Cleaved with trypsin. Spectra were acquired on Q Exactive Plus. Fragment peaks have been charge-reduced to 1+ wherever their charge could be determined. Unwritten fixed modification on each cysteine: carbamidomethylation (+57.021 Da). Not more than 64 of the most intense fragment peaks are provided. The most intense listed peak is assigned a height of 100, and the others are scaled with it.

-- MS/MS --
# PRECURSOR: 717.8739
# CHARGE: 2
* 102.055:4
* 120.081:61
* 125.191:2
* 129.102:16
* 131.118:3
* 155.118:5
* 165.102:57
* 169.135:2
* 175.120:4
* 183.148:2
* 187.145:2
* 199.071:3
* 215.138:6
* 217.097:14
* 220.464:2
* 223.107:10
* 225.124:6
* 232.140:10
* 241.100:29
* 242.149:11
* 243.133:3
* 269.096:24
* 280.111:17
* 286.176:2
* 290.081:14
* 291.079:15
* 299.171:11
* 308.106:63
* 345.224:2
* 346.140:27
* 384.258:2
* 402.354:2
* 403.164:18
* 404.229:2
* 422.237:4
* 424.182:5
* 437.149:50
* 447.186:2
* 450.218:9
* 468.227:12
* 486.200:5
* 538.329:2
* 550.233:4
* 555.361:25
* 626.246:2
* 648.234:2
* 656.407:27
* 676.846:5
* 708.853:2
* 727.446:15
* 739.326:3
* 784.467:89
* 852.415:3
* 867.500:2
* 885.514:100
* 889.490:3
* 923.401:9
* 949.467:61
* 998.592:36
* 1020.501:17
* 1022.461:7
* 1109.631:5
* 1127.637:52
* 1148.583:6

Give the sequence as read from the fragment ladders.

The 2+ precursor at m/z 717.8739 corresponds to a neutral mass of 1433.733 Da.

y series | from C-terminus | start H2O + H+ (19.018):
y1 175.120: +156.102 = R
y2 232.140: +57.020 = G
y3 345.224: +113.084 = L/I
y5 555.361: +210.137 = possibly L/I + P (order not shown)
y6 656.407: +101.046 = T
y7 727.446: +71.039 = A
y8 784.467: +57.021 = G
y9 885.514: +101.047 = T
y10 998.592: +113.078 = L/I
y11 1127.637: +129.045 = E
Last y -> MH+ (whole peptide): 307.10 = possibly C(+57.02) + F (order not shown)

b ladder, read from the N-terminal end, beginning with a proton (1.007):
b2 308.106: +307.099 = possibly C(+57.02) + F (order not shown)
b3 437.149: +129.043 = E
b4 550.233: +113.084 = L/I

Combined: [307.099 Da]ELTGAT[210.137 Da]LGR. These steps give only the mass of each gap. Any L could be I.

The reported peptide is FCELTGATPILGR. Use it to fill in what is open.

The gap of 307.099 is FC(cam), calculated 307.099.
The gap of 210.137 is PI, calculated 210.137.
Its calculated mass is 1433.734 Da, and the precursor gives 1433.733.

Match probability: 99%
Marked peaks: 102.055 (imm(E)), 120.081 (imm(F)), 175.120 (y1), 187.145 (internal LT-CO), 215.138 (internal LT), 225.124 (internal EL-H2O), 232.140 (y2), 243.133 (internal EL), 280.111 (a2), 290.081 (internal CE), 308.106 (b2), 345.224 (y3), 403.164 (internal CEL), 437.149 (b3), 538.329 (y5-NH3), 550.233 (b4), 555.361 (y5), 656.407 (y6), 727.446 (y7), 784.467 (y8), 867.500 (y9-H2O), 885.514 (y9), 998.592 (y10), 1109.631 (y11-H2O), 1127.637 (y11)